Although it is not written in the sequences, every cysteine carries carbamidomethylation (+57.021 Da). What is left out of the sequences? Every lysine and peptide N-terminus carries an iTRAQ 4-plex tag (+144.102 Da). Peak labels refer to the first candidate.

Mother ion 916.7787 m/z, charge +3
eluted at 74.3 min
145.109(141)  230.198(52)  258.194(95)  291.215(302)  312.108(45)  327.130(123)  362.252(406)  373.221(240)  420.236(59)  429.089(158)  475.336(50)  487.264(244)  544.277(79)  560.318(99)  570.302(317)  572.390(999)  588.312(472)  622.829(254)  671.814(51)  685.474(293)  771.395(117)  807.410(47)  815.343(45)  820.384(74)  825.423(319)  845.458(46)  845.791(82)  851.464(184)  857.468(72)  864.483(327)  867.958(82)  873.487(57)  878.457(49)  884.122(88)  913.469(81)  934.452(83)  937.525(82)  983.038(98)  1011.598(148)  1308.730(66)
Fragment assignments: y1 +K at 291.22 | y2 +A at 362.25 | y3 +I at 475.34 | y4 +P at 572.39 | y5 +I at 685.47 | y8 +PND at 1011.60 | y11 +PAE at 1308.73 | y15++ at 913.47 | b1 +L at 258.19 | b2 +D at 373.22 | b3 +N at 487.26 | b4 +T at 588.31 | y13-H2O++ at 807.41 | y15-H3PO4++ at 864.48 | b4-H2O at 570.30 | b7-H3PO4 at 825.42 | b11-H3PO4++ at 671.81 | b14-H3PO4++ at 820.38 | a1 at 230.20 | a4 at 560.32 | precursor-H3PO4+++ at 884.12 | PND internal at 327.13 | whole tag at 145.11
Candidate sequences:
1. LDNTPAS[+79.9663]PPRS[+79.9663]PAEPNDIPIAK, 98%
Molecular formula: C108[13C]6H188N30[15N]2O42P2
Calculated monoisotopic mass: 2747.3176 Da
Bond coverage: 12 of 21
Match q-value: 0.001
From protein: Transforming acidic coiled-coil-containing protein 2 (TACC2, O95359)
Stretches of unproven order: P5-S7, P8-S11, P12-E14, P15-D17

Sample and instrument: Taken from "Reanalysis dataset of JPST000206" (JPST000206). Species sampled: Homo sapiens. Quantitative phosphoproteomics comparing a metastatic clone of the colorectal cancer cell line HCT116 with its non-metastatic parent clone. Sample conditions: strain: HCT116; material: cells; extract: IMAC phosphopeptide enrichment; itraq mix: metastatic clone (116, 117) and non-metastatic parent clone (114, 115). Digestion protease: trypsin. The mass spectrometer was LTQ Orbitrap Velos.